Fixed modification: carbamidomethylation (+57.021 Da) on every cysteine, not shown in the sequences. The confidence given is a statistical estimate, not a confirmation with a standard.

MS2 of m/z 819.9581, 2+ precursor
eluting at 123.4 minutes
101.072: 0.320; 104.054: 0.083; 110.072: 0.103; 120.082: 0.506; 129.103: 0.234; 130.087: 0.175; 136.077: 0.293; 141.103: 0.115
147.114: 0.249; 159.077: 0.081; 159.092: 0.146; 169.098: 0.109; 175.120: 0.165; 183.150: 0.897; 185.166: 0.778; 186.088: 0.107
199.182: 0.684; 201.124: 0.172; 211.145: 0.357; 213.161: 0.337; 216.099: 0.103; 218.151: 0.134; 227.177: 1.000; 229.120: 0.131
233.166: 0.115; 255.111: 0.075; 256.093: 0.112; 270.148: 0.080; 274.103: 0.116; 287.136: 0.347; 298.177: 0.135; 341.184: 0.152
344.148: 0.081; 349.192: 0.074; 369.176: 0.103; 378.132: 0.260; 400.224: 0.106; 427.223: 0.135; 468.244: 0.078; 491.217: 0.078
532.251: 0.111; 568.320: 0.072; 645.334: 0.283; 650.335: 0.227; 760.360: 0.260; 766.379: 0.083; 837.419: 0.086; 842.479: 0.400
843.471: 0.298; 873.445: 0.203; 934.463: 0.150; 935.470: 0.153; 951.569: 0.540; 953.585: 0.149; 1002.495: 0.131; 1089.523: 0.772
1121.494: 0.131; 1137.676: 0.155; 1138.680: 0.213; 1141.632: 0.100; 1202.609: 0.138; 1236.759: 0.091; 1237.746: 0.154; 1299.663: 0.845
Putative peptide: LLIPISEIDINNER, probability 99%
Modifications: none
Elemental formula: C72H123N19O24
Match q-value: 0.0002
Species: Candida albicans
Residues the ladder does not order: N11-E13
Identified fragments: 227.177 -> b2; 1299.663 -> y11; 1089.523 -> y9; 199.182 -> a2; 287.136 -> y2-NH3; 645.334 -> y5; 760.360 -> y6; 650.335 -> y11++; 873.445 -> y7; 175.120 -> y1; 1202.609 -> y10; 298.177 -> PIS internal; 427.223 -> PISE internal; 1002.495 -> y8; 532.251 -> y4

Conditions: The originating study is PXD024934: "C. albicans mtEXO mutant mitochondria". The biological material was derived from Candida albicans. The sample: material: isolated mitochondria; extract: FASP trypsin digest. Protein digestion was performed with trypsin. Tandem mass spectra were obtained on LTQ Orbitrap Elite by means of HCD fragmentation.